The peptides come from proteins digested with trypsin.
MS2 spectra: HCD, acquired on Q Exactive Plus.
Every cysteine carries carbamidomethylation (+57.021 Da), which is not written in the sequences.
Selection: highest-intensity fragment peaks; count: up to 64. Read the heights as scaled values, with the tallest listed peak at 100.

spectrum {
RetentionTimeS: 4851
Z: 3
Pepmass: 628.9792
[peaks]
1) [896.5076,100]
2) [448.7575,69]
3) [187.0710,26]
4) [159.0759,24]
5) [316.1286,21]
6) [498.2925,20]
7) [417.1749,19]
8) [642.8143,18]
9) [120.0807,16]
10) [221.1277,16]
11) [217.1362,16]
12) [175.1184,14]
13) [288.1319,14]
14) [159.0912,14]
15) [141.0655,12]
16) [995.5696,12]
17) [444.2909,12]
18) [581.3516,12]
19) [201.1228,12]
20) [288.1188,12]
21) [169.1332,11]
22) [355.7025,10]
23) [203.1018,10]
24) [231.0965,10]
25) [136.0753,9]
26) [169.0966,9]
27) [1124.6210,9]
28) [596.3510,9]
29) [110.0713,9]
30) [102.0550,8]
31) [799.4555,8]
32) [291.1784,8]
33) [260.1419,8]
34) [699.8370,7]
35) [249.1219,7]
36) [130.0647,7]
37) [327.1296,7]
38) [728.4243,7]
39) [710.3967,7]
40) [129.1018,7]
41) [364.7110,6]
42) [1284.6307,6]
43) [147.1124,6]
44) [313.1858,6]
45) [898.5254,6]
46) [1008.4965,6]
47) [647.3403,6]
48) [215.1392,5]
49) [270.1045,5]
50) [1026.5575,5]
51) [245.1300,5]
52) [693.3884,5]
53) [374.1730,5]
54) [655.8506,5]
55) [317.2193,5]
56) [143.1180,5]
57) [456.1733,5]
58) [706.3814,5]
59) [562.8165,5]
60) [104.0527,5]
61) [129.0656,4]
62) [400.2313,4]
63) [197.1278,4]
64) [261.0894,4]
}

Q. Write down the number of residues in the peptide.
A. It has 17 residues.

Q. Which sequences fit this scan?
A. ADTGETWEVPAFHGVIR
ID confidence: 99%
Not ruled out: none close

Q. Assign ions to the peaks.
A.
| m/z | ion |
|---|---|
| 175.12 | y1 |
| 444.29 | y4 |
| 581.35 | y5 |
| 291.18 | y5^2 |
| 728.42 | y6 |
| 364.71 | y6^2 |
| 799.46 | y7 |
| 400.23 | y7^2 |
| 896.51 | y8 |
| 448.76 | y8^2 |
| 995.57 | y9 |
| 498.29 | y9^2 |
| 1124.62 | y10 |
| 562.82 | y10^2 |
| 655.85 | y11^2 |
| 706.38 | y12^2 |
| 187.07 | b2 |
| 288.12 | b3 |
| 647.34 | y11-NH3^2 |
| 270.10 | b3-H2O |
| 327.13 | b4-H2O |
| 456.17 | b5-H2O |
| 159.08 | a2 |
| 169.10 | int PA |
| 169.13 | int VP-CO |
| 197.13 | int VP |
| 203.10 | int ET-CO |
| 231.10 | int ET |
| 288.13 | int TW |
| 316.13 | int WE |
| 417.17 | int ETW |
| 102.06 | imm. E |
| 110.07 | imm. H |
| 120.08 | imm. F |
| 159.09 | imm. W |

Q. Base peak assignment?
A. m/z 896.5076 is labelled y8, which refers to the last 8 residues (PAFHGVIR), charge 1+.

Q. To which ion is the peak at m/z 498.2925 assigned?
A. m/z: 498.2925 | Ion: y9^2 | Description: the last 9 residues (VPAFHGVIR), charge 2+

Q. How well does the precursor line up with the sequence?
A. m/z calculated: 628.9795. Resulting error: -0.4 ppm.

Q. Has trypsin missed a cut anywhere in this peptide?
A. No missed sites.